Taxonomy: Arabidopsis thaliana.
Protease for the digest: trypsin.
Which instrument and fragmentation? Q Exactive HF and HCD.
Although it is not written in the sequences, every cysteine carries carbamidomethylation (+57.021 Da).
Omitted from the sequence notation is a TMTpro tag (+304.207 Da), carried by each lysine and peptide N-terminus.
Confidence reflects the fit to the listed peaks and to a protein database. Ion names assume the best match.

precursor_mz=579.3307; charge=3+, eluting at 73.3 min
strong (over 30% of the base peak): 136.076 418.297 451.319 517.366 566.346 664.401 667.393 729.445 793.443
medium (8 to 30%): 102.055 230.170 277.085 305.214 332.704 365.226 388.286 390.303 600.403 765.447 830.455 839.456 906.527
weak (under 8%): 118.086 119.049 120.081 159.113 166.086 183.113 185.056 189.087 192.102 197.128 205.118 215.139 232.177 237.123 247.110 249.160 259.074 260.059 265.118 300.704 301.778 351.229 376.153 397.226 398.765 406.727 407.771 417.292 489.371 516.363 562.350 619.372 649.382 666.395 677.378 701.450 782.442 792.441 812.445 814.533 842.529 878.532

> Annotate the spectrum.
mz,ion
451.319,y1
566.346,y2
667.393,y3
830.455,y4
418.297,b1
517.366,b2
664.401,b3
793.443,b4
906.527,b5
649.382,y3-H2O
812.445,y4-H2O
406.727,y4-H2O++
600.403,b3-CH4SO
729.445,b4-CH4SO
842.529,b5-CH4SO
390.303,a1
489.371,a2
765.447,a4
878.532,a5
237.123,YT-CO internal
247.110,VM[Oxidation] internal
259.074,M[Oxidation]E-H2O internal
265.118,YT internal
277.085,M[Oxidation]E internal
376.153,VM[Oxidation]E internal
102.055,imm(E)
136.076,imm(Y)
305.214,cleaved tag

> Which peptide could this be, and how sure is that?
IVM[Oxidation]ELYTDK (almost certain, 99%)

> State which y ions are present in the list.
y1, y2, y3 and y4.

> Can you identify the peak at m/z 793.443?
m/z 793.443 corresponds to b4, i.e. the first 4 residues (IVME), charge 1+.

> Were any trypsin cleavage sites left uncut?
It has none.

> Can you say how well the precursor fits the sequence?
Against the calculated m/z of 579.3314, the error is -1.2 ppm.